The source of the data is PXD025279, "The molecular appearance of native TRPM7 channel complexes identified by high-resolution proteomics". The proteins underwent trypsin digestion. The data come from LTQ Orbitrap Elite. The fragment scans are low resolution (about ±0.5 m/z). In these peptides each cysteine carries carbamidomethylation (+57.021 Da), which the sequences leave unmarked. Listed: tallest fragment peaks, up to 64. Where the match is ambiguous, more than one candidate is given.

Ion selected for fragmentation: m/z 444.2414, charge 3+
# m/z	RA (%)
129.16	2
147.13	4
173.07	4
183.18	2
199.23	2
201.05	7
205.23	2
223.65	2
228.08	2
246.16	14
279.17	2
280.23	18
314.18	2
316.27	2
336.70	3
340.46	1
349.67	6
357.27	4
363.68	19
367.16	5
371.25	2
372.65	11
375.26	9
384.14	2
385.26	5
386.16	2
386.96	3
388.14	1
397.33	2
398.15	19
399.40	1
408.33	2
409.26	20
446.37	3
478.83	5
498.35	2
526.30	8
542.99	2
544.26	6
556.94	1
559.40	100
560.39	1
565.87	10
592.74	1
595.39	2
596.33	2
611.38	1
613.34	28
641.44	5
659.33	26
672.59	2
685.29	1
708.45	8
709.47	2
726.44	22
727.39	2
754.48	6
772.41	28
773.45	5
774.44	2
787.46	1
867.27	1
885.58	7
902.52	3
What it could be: {"SLDLDS[Formyl]IIAEVK": "probable"}
PTMs: formylation on S6 | Formula: C58H99N13O22 | Calculated mass: 1329.7028 Da | Matched intensity: 66%
What each peak is: 559.40: y5, 772.41: b7, 613.34: y11-H2O++, 659.33: b6, 280.23: y5++, 246.16: y2, 565.87: y10++, 375.26: y3, 526.30: b5-H2O, 201.05: b2, 885.58: b8, 754.48: b7-H2O, 544.26: b5, 478.83: b9++, 773.45: b7 M+1, 385.26: y7-H2O++, 173.07: a2, 147.13: y1, 357.27: y3-H2O, 386.96: b7++, 902.52: y8, 446.37: y4, 336.70: y6++, 672.59: y6, 223.65: y4++, 787.46: y7, 560.39: y5 M+1